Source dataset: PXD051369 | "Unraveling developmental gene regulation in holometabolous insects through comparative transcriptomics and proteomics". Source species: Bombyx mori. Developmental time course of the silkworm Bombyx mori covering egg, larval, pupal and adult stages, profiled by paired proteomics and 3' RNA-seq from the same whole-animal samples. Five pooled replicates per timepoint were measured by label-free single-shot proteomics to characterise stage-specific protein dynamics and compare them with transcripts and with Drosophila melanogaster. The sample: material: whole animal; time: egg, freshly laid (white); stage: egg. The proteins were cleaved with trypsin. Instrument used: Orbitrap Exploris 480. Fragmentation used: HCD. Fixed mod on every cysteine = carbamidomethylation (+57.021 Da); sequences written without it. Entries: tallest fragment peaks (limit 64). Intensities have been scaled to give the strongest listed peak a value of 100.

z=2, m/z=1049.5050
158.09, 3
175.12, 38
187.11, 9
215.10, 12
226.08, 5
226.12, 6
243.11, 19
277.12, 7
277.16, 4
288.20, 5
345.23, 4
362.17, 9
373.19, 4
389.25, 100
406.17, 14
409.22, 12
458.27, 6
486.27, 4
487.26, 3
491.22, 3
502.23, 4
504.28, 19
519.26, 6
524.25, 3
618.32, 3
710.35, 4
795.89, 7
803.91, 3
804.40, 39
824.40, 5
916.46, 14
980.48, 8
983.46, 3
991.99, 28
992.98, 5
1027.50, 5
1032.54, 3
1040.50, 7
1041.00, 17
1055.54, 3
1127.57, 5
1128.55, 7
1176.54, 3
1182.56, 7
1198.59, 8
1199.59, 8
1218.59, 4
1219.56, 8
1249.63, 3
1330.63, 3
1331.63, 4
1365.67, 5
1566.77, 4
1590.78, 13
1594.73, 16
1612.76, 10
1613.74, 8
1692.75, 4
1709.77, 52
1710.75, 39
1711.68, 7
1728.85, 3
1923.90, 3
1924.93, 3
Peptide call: DVFEPQFYRPWEN(deam)TLR
Confidence: almost certain, 99%
Modified residues: deamidation on N13; Calculated mass: 2096.9956 Da; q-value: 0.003; Organism: Bombyx mori; Precursor neutral mass: 2096.995 Da; Order not fixed by the main ion series: P5-F7, Y8-R9, P10-E12
Explained peaks:
- 175.12: y1
- 288.20: y2
- 389.25: y3
- 504.28: y4
- 916.46: y7
- 618.32: y9^2
- 804.40: y12^2
- 991.99: y15^2
- 215.10: b2
- 362.17: b3
- 491.22: b4
- 1182.56: b9
- 1594.73: b12
- 1709.77: b13
- 1923.90: b15
- 158.09: y1-17
- 486.27: y4-18
- 487.26: y4-17
- 1055.54: y8-17
- 1218.59: y9-17
- 1365.67: y10-17
- 1590.78: y12-17
- 795.89: y12-17^2
- 1692.75: b13-17
- 187.11: a2
- 1040.50: precursor-18^2
- 1041.00: precursor-17^2
- 226.12: internal PQ
- 277.12: internal FE
- 373.19: internal PQF
- 502.23: internal FEPQ